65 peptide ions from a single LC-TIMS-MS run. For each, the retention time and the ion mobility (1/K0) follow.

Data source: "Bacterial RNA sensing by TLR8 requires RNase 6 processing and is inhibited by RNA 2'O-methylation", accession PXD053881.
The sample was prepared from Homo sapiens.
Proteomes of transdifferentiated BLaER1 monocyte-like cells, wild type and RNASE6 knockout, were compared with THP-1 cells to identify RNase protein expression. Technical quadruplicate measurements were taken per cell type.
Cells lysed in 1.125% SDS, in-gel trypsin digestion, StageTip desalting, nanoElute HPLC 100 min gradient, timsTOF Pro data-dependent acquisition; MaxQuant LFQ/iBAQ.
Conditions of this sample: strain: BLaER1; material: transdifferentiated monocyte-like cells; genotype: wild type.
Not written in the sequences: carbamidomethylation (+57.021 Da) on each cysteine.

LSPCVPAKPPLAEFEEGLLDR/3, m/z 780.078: 81.7 min, 1/K0 0.948
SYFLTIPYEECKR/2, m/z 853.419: 63.3 min, 1/K0 1.132
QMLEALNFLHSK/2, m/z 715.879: 69.9 min, 1/K0 1.025
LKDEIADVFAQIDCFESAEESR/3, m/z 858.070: 87.9 min, 1/K0 0.950
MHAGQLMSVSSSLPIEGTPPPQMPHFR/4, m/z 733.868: 73.7 min, 1/K0 0.969
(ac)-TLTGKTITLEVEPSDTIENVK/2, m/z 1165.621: 74.4 min, 1/K0 1.267
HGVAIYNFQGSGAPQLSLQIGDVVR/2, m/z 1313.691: 80.8 min, 1/K0 1.336
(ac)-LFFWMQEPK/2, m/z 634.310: 95.3 min, 1/K0 0.946
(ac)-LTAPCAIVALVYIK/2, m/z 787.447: 95.5 min, 1/K0 1.096
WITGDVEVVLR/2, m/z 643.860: 73.6 min, 1/K0 0.940
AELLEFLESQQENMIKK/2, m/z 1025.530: 80.6 min, 1/K0 1.240
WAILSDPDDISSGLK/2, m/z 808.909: 64.2 min, 1/K0 1.039
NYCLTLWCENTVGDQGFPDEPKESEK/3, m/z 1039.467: 73.7 min, 1/K0 1.022
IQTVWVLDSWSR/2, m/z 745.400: 81.3 min, 1/K0 1.008
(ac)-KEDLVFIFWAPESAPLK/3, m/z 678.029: 91.2 min, 1/K0 0.914
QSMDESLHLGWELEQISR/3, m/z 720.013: 77.4 min, 1/K0 0.899
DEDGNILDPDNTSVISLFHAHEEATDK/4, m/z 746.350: 79.1 min, 1/K0 0.933
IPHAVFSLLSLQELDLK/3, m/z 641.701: 87.0 min, 1/K0 0.863
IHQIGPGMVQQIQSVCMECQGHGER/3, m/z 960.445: 56.8 min, 1/K0 1.090
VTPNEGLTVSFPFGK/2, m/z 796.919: 75.6 min, 1/K0 1.039
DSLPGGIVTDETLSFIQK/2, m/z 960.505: 85.7 min, 1/K0 1.150
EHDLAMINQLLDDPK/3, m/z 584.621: 73.4 min, 1/K0 0.801
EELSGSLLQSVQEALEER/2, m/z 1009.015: 89.5 min, 1/K0 1.182
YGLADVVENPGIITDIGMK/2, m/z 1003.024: 87.7 min, 1/K0 1.178
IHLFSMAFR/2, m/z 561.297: 64.6 min, 1/K0 0.866
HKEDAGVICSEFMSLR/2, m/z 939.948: 57.8 min, 1/K0 1.114
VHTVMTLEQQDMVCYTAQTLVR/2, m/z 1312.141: 74.0 min, 1/K0 1.349
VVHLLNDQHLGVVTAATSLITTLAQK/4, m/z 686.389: 88.1 min, 1/K0 0.844
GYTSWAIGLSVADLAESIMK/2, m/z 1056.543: 95.2 min, 1/K0 1.234
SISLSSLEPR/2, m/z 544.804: 55.7 min, 1/K0 0.887
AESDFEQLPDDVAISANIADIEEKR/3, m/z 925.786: 81.2 min, 1/K0 1.091
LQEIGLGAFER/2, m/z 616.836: 64.2 min, 1/K0 0.910
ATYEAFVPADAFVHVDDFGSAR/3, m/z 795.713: 81.5 min, 1/K0 0.941
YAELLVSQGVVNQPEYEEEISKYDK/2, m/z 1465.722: 73.0 min, 1/K0 1.489
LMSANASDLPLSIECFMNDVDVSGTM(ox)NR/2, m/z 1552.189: 92.1 min, 1/K0 1.446
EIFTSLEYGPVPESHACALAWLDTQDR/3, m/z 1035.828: 85.4 min, 1/K0 1.017
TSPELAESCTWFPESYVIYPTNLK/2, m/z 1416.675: 87.1 min, 1/K0 1.388
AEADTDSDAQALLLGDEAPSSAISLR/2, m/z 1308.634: 79.3 min, 1/K0 1.330
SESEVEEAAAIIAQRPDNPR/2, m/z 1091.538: 64.7 min, 1/K0 1.331
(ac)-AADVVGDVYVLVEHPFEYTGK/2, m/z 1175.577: 95.0 min, 1/K0 1.348
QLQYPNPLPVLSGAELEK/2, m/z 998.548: 81.7 min, 1/K0 1.194
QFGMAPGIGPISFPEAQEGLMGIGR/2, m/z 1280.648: 89.4 min, 1/K0 1.341
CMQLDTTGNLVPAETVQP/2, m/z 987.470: 74.4 min, 1/K0 1.148
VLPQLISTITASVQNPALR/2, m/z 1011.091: 88.0 min, 1/K0 1.300
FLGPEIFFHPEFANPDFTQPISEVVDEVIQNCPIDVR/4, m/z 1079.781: 95.2 min, 1/K0 1.004
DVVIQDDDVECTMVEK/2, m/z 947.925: 57.8 min, 1/K0 1.099
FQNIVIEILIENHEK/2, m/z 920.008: 85.1 min, 1/K0 1.183
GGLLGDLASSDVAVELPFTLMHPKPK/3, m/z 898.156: 88.0 min, 1/K0 1.036
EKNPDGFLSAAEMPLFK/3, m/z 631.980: 78.4 min, 1/K0 0.814
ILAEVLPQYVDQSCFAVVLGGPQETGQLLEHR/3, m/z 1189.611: 88.7 min, 1/K0 1.321
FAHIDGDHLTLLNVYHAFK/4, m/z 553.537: 72.6 min, 1/K0 0.854
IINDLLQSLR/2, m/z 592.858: 72.3 min, 1/K0 0.937
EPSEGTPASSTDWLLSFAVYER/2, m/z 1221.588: 84.0 min, 1/K0 1.256
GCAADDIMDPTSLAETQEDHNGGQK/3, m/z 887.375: 56.2 min, 1/K0 0.947
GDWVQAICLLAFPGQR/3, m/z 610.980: 91.4 min, 1/K0 0.883
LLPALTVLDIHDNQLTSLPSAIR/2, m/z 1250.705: 87.5 min, 1/K0 1.415
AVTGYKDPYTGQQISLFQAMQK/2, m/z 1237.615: 70.8 min, 1/K0 1.306
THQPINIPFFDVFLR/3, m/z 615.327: 89.9 min, 1/K0 0.820
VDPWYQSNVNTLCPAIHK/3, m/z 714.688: 62.9 min, 1/K0 0.919
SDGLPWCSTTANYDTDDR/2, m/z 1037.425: 59.1 min, 1/K0 1.128
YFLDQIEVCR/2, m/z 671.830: 67.3 min, 1/K0 0.945
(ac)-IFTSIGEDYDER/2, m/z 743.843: 77.4 min, 1/K0 0.995
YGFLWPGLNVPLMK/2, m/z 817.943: 90.9 min, 1/K0 1.062
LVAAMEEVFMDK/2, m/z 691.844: 73.1 min, 1/K0 0.971
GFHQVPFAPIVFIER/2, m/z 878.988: 81.2 min, 1/K0 1.084